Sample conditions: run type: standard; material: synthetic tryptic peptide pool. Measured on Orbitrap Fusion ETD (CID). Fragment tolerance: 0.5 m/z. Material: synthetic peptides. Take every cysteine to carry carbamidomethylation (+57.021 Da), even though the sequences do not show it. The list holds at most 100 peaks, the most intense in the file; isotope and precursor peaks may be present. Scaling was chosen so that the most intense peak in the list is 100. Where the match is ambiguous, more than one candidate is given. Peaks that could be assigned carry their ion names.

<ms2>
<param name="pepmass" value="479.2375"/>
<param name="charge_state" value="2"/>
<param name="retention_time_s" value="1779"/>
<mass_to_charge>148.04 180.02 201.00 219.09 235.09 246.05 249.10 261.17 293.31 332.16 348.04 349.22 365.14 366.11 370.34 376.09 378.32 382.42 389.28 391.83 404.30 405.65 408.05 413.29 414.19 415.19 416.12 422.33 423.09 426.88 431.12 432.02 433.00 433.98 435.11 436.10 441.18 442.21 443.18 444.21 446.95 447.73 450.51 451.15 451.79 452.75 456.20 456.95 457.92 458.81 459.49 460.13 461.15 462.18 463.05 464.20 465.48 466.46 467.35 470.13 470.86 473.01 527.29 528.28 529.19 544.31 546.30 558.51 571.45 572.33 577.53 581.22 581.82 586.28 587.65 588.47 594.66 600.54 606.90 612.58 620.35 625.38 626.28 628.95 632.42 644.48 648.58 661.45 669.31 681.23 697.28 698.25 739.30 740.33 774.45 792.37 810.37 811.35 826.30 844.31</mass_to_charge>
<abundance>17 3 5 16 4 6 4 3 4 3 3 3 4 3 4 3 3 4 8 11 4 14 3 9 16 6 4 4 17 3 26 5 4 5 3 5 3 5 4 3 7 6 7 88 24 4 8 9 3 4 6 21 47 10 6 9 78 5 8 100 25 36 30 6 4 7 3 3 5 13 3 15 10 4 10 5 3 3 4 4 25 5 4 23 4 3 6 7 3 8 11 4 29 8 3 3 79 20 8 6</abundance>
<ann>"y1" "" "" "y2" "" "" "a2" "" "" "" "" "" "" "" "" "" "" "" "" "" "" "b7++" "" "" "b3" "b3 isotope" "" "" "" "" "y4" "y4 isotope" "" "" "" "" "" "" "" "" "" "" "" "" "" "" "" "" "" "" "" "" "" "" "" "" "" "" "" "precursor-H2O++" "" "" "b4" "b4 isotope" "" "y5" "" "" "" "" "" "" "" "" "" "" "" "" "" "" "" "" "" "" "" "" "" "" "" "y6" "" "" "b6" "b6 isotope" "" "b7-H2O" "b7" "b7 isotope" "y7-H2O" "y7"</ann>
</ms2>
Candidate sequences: {"IYHLPDAE": "secure"}
Modified residues: none
Formula: C44H64N10O14
Calculated monoisotopic mass: 956.4603 Da
Mass error: +0.1 ppm
Bond coverage: 6 of 7
Measured neutral mass: 956.460 Da
Termini: one end was not made by the enzyme
Order not shown by the fragments: P5-D6